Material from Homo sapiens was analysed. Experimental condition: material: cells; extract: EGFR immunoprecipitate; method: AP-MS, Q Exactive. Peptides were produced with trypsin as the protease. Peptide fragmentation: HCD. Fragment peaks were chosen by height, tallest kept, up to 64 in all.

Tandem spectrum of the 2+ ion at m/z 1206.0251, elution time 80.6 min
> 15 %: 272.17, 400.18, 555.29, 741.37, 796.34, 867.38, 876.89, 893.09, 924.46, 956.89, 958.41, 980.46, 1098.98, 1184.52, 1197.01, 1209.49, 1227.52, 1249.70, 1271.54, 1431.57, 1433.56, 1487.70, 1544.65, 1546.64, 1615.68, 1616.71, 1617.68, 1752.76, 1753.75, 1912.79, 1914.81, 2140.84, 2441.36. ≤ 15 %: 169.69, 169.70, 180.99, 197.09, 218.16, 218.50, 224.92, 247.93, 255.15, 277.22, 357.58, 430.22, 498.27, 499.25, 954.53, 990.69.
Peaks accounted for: b2-H2O (197.09), y2-NH3 (255.15), y2 (272.17), b4 (400.18), y4 (498.27), b5 (499.25), y5 (555.29), y6 (741.37), b7 (796.34), b8 (867.38), y15^2 (876.89), y16^2 (956.89), y8 (958.41), b9 (980.46), y19^2 (1098.98), y10 (1184.52), precursor-H2O^2 (1197.01), b11-H2O (1209.49), b11 (1227.52), y11 (1271.54), y12 (1431.57), y13 (1544.65), y14 (1615.68), y15 (1752.76), y16 (1912.79)
Interpretation: [Acetyl]-ATGQVC[Carbamidomethyl]HALC[Carbamidomethyl]SPEGC[Carbamidomethyl]WGPEPR
Reliability: secure
Modified residues: acetylation on the N-terminus, carbamidomethylation on C6, carbamidomethylation on C10 and carbamidomethylation on C15
Explained intensity: 68%
Bonds covered: 14 of 20
Protein: Epidermal growth factor receptor (EGFR, P00533)
Position in protein: 501-521
Observed mass: 2410.036 Da
Residues whose order the peaks leave open: A1-T2, G3-Q4, P12-E13, G14-C15, P18-E19, P20-R21